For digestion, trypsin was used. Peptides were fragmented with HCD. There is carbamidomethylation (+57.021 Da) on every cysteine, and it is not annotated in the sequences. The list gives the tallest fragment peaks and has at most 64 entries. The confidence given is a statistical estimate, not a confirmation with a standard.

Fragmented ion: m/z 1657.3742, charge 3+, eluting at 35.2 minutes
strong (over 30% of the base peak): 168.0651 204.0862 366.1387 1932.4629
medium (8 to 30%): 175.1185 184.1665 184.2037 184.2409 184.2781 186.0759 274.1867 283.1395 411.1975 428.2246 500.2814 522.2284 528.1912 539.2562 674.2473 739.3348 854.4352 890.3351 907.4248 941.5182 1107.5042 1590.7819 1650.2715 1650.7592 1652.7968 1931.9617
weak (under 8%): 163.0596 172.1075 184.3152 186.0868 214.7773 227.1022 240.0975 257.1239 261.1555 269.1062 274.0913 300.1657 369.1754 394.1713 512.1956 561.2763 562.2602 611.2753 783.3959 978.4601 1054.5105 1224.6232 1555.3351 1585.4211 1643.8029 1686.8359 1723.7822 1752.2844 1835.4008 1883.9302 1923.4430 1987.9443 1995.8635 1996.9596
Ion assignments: nothing assigned
Candidate peptides: unidentified